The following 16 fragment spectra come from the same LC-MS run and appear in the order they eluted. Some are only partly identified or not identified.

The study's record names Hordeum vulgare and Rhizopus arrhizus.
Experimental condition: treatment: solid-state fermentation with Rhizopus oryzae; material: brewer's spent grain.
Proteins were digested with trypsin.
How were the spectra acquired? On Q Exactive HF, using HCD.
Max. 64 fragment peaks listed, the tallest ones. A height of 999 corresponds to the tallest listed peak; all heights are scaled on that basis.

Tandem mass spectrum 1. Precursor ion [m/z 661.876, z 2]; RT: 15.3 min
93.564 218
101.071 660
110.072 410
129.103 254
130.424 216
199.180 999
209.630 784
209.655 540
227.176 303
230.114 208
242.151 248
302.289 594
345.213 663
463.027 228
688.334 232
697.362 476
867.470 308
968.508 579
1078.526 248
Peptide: LLQTGISQHPTK (prob. 0.90)
Peaks accounted for:
101.07 → imm(Q)
110.07 → imm(H)
129.10 → y1-H2O+
199.18 → a2+
227.18 → b2+
230.11 → internal QT
242.15 → internal LQ
345.21 → y3+
697.36 → y6+
867.47 → y8+
968.51 → y9+

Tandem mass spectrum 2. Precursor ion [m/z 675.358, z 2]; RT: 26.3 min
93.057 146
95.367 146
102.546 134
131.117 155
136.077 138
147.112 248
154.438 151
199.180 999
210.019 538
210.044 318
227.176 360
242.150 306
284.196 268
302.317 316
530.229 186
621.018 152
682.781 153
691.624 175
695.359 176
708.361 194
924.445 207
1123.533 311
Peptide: LIGAASEGGSNVFK (prob. 0.90)
Peaks accounted for:
147.11 → y1+
199.18 → a2+
227.18 → b2+
242.15 → internal IGA
284.20 → b3+
708.36 → y7+
924.45 → y9+
1123.53 → y12+

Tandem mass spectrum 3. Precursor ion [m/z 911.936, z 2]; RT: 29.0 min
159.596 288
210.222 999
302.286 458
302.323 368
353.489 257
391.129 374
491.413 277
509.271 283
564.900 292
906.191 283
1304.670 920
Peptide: GGEM[Oxidation]QPESQIIQYAQK (prob. 0.60); alternatively something else (prob. 0.40)
Peaks accounted for:
391.13 → b4+
509.27 → y4+
1304.67 → y11+

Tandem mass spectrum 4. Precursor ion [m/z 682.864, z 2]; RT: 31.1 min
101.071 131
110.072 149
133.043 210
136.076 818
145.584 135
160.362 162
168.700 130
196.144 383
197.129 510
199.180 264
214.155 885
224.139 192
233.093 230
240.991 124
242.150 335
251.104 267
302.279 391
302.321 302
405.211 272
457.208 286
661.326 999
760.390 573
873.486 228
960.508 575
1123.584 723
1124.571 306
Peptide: QLYSLVGETAAGR (prob. 0.90)
Peaks accounted for:
101.07 → a1+
136.08 → imm(Y)
214.16 → a2+
224.14 → b2-H2O+
233.09 → internal YS-H2O
242.15 → b2+
251.10 → internal YS
405.21 → b3+
661.33 → y7+
760.39 → y8+
873.49 → y9+
960.51 → y10+
1123.58 → y11+

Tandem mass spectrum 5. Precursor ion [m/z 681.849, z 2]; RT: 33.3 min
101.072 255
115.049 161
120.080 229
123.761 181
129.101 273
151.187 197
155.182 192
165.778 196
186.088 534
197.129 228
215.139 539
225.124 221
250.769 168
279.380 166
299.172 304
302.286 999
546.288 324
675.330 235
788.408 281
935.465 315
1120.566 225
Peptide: ELGQFLEAEQAK (prob. 0.90)
Peaks accounted for:
101.07 → imm(Q)
120.08 → imm(F)
129.10 → y1-H2O+
215.14 → a2+
225.12 → b2-H2O+
299.17 → internal LGQ
546.29 → y5+
675.33 → y6+
788.41 → y7+
935.47 → y8+
1120.57 → y10+

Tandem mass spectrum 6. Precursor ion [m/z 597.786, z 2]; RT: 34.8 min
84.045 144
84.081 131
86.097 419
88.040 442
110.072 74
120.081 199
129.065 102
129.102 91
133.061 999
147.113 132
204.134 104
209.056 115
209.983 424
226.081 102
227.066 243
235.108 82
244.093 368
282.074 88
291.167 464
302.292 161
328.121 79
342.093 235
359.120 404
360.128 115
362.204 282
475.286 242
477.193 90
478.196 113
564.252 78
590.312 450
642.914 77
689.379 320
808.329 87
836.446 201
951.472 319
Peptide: DQDFVDLASGK (prob. 0.99)
Peaks accounted for:
84.05 → imm(Q-NH3)
84.08 → imm(K-NH3)
86.10 → imm(L/I)
88.04 → a1+
120.08 → imm(F)
129.10 → y1-H2O+
147.11 → y1+
204.13 → y2+
226.08 → b2-H2O+
227.07 → b2-NH3+
244.09 → b2+
291.17 → y3+
342.09 → b3-NH3+
359.12 → b3+
362.20 → y4+
475.29 → y5+
590.31 → y6+
689.38 → y7+
836.45 → y8+
951.47 → y9+

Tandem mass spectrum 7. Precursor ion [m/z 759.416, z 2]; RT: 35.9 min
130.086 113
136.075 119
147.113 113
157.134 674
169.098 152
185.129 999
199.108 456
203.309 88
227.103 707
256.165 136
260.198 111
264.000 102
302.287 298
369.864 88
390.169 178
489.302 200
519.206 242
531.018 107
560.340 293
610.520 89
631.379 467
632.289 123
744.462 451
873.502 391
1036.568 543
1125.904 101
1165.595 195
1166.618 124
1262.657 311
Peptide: ALAPEYEIAATQLK (prob. 0.99)
Peaks accounted for:
130.09 → y1-NH3+
136.08 → imm(Y)
147.11 → y1+
157.13 → a2+
169.10 → internal AP
185.13 → b2+
199.11 → internal PE-CO
227.10 → internal PE
256.17 → b3+
260.20 → y2+
390.17 → internal PEY
489.30 → y4+
519.21 → internal PEYE
560.34 → y5+
631.38 → y6+
632.29 → internal PEYEI
744.46 → y7+
873.50 → y8+
1036.57 → y9+
1165.60 → y10+
1262.66 → y11+

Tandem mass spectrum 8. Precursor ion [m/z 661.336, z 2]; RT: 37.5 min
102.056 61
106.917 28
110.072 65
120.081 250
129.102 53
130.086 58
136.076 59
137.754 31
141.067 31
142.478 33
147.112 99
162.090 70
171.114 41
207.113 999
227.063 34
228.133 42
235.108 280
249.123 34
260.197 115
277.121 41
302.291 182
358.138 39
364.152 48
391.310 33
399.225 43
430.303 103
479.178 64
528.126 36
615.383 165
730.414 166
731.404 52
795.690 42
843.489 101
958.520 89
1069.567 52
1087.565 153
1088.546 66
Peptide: SFEDLDGQGILK (prob. 0.99)
Peaks accounted for:
102.06 → imm(E)
120.08 → imm(F)
129.10 → y1-H2O+
130.09 → y1-NH3+
147.11 → y1+
171.11 → internal GI
207.11 → a2+
235.11 → b2+
249.12 → internal FE-CO
260.20 → y2+
277.12 → internal FE
358.14 → internal DGQG
364.15 → b3+
430.30 → y4+
479.18 → b4+
615.38 → y6+
730.41 → y7+
843.49 → y8+
958.52 → y9+
1087.57 → y10+

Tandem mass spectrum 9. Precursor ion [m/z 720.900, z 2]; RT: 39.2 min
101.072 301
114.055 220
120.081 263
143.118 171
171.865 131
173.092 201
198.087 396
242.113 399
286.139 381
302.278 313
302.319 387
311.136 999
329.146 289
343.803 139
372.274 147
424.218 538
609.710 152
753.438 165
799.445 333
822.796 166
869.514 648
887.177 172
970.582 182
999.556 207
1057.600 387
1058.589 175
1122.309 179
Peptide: [Acetyl]-AQSLVTPSLAHFK (prob. 0.90)
Peaks accounted for:
101.07 → imm(Q)
114.06 → b1+
120.08 → imm(F)
242.11 → b2+
286.14 → internal TPS
311.14 → b3-H2O+
329.15 → b3+
424.22 → b4-H2O+
799.45 → y7+
999.56 → y9+

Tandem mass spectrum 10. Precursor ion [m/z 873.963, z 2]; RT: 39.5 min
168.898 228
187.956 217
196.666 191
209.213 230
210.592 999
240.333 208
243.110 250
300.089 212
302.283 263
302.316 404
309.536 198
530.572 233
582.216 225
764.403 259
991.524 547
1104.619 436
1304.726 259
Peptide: NQEASIIGAVAGAQYVR (prob. 0.60); alternatively NQEASILGAVAGAQYVR (prob. 0.30)
Peaks accounted for, taking the likeliest candidate:
243.11 → b2+
764.40 → y7+
991.52 → y10+
1104.62 → y11+
1304.73 → y13+

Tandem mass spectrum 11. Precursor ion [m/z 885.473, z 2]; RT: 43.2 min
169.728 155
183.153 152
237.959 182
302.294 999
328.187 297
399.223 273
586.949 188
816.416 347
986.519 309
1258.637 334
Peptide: DVIAISNAAVELNPTSR (prob. 0.90)
Peaks accounted for:
328.19 → b3+
399.22 → b4+
816.42 → y7+
986.52 → y9+
1258.64 → y12+

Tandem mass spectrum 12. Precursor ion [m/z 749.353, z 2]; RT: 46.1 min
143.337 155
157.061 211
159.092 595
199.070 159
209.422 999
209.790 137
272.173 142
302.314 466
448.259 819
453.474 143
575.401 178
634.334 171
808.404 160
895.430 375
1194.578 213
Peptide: SSEWLSSSWPGFK (prob. 0.90)
Peaks accounted for:
157.06 → b2-H2O+
159.09 → imm(W)
448.26 → y4+
634.33 → y5+
808.40 → y7+
895.43 → y8+
1194.58 → y10+

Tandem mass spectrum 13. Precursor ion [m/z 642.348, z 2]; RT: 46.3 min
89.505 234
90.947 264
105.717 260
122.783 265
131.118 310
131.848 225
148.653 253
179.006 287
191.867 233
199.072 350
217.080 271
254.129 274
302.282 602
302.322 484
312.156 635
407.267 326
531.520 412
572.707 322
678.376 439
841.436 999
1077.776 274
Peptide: ESLIYAAEFLK (prob. 0.90)
Peaks accounted for:
199.07 → b2-H2O+
217.08 → b2+
312.16 → b3-H2O+
407.27 → y3+
678.38 → y6+
841.44 → y7+

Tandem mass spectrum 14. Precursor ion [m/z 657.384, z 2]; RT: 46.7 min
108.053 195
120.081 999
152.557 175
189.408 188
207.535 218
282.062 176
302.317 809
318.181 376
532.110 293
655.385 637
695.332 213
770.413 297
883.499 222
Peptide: GLFIIDPQGVVR (prob. 0.90)
Peaks accounted for:
120.08 → imm(F)
318.18 → b3+
655.39 → y6+
770.41 → y7+
883.50 → y8+

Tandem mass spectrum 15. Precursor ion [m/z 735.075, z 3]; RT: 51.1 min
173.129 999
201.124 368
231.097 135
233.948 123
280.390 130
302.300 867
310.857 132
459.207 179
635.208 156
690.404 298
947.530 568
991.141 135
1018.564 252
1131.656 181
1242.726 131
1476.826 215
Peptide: TVEEVTGVTGVIAGTVTETIVK (prob. 0.90)
Peaks accounted for:
173.13 → a2+
201.12 → b2+
231.10 → internal TE
459.21 → b4+
690.40 → y6+
947.53 → y9+
1018.56 → y10+
1131.66 → y11+

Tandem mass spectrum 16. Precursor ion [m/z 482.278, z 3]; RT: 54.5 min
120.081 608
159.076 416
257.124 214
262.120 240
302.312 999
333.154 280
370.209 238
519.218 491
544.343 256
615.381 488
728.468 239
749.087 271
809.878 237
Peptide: DAFNAVVLAANIVK (prob. 0.90)
Peaks accounted for:
120.08 → imm(F)
159.08 → a2+
257.12 → internal AAN
262.12 → internal FN
333.15 → internal AFN
370.21 → internal LAAN
519.22 → b5+
544.34 → y5+
615.38 → y6+
728.47 → y7+